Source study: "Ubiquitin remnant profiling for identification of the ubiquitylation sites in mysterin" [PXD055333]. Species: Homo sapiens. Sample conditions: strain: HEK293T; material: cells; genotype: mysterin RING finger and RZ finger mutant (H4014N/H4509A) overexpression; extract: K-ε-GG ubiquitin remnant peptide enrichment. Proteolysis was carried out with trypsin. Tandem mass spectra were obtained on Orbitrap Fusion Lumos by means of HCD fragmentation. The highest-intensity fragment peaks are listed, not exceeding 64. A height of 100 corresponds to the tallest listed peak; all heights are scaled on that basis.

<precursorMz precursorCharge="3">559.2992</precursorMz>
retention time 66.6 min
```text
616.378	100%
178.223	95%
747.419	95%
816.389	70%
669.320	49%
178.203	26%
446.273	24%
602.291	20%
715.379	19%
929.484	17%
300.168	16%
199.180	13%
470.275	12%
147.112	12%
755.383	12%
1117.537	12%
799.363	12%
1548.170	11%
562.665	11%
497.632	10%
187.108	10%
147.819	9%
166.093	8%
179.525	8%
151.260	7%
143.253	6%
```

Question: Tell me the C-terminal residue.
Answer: It is lysine (K).

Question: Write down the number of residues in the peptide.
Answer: Residues: 14.

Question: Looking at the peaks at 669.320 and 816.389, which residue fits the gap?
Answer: Gap of 147.069 observed, consistent with residue mass 147.068 for phenylalanine (F).

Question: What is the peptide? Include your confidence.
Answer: DVKPDNFLMGLGK[GG]K (prob. 0.98)

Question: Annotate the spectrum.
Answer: {"147.112": "y1", "187.108": "a2", "300.168": "internal GK[GG]", "446.273": "y3", "470.275": "internal GLGK[GG]", "616.378": "y5", "669.320": "b6", "747.419": "y6", "799.363": "b7-NH3", "816.389": "b7", "1117.537": "b10"}

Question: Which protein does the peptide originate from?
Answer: Casein kinase I isoform delta (CSNK1D, P48730), residues 128 to 141; it is shared, with other genes numbering 1.

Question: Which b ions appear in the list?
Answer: b6, b7 and b10.